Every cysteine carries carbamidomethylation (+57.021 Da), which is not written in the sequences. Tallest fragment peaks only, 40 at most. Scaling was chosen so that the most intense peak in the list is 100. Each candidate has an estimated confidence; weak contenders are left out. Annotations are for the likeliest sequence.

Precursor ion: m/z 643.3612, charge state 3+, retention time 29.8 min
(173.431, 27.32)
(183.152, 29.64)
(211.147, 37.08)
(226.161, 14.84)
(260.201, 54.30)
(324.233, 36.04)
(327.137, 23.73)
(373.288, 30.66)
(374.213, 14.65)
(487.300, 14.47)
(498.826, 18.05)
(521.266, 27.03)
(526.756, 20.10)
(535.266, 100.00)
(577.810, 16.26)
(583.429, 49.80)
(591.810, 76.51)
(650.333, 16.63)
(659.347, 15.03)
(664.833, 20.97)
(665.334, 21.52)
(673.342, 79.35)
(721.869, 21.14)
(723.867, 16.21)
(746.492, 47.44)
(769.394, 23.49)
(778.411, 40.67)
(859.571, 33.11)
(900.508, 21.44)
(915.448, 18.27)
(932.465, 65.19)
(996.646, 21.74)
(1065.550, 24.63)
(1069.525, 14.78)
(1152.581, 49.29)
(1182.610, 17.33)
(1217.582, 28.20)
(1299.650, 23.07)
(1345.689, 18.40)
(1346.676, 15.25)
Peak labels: 260.20 = y_2, 373.29 = y_3, 583.43 = y_5, 746.49 = y_6, 859.57 = y_7, 996.65 = y_8, 498.83 = y_8++, 900.51 = y_15++, 226.16 = b_2, 769.39 = b_7, 932.47 = b_8, 1069.53 = b_9, 535.27 = b_9++, 1182.61 = b_10, 591.81 = b_10++, 673.34 = b_11++, 721.87 = b_12++, 778.41 = b_13++, 665.33 = b_6-NH3, 526.76 = b_9-NH3++, 664.83 = b_11-NH3++, 183.15 = int. PI-CO, 211.15 = int. PI, 324.23 = int. PIL, 327.14 = int. PNN[Deamidated], 374.21 = int. LYP, 487.30 = int. LYPI
Proposed peptide: KPNN[Deamidated]LNSYHLYPILLK 0.35; alternatively KPN[Deamidated]NLNSYHLYPILLK 0.35; alternatively KPNNLN[Deamidated]SYHLYPILLK 0.20
The doubt is over which residue is modified.
Protein: UDP-4-keto-6-deoxy-N-acetylglucosamine 4-aminotransferase (pseC, D5RFF7)
Species: Fusobacterium nucleatum
Observed mass: 1927.062 Da

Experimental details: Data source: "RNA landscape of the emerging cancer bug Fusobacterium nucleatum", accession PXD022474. The sample is from Fusobacterium nucleatum subsp. nucleatum ATCC 23726. Digestion enzyme: trypsin. Data were collected with HCD fragmentation on Orbitrap Fusion.